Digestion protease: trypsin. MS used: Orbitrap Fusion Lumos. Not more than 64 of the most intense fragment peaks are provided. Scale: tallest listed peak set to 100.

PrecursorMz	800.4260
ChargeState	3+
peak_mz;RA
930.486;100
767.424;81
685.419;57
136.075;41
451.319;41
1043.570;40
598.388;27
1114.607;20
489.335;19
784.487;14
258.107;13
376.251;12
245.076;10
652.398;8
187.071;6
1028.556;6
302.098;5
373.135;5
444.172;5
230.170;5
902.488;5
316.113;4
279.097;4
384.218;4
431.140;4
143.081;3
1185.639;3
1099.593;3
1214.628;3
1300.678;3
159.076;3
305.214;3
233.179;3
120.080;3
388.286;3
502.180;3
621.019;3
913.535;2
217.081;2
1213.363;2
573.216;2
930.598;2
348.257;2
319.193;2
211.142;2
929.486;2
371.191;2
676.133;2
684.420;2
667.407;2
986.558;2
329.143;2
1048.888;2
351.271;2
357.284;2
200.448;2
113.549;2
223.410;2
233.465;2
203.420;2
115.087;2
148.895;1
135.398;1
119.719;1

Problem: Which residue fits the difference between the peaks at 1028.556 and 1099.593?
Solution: The distance between the peaks is 71.037, which fits the residue mass of alanine (A), 71.037.

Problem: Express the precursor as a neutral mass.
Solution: 2398.256 Da, i.e. (m/z − 1.00728) × 3.

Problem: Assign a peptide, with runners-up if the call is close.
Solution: (tmtpro)-AIYDYIAADADEVSFK(tmtpro), 99%

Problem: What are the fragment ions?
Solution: y1 451.319, y2 598.388, y3 685.419, y4 784.487, y5 913.535, y6 1028.556, y7 1099.593, y8 1214.628, b1 376.251, b2 489.335, b3 652.398, b4 767.424, b5 930.486, b6 1043.570, b7 1114.607, b8 1185.639, b9 1300.678, y3-H2O 667.407, a1 348.257, a5 902.488, internal-AA-CO 115.087, internal-AA 143.081, internal-AD-CO 159.076, internal-AD 187.071, internal-DE-CO 217.081, internal-DE 245.076, internal-AAD 258.107, internal-YD 279.097, internal-DAD 302.098, internal-ADE 316.113, internal-AADA 329.143, internal-IAAD 371.191, internal-ADAD 373.135, internal-DADE 431.140, imm. F 120.080, imm. Y 136.075, intact tag 305.214

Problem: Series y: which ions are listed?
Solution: y1, y2, y3, y4, y5, y6, y7 and y8.

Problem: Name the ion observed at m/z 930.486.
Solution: The peak at m/z 930.486 is the ion b5, which here means the first 5 residues (AIYDY), charge 1+.

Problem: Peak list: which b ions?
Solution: b1, b2, b3, b4, b5, b6, b7, b8 and b9.

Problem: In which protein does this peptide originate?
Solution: Nebulin (Neb, A0A571BF58), residues 7471 to 7486; number of other genes with the same peptide: 1.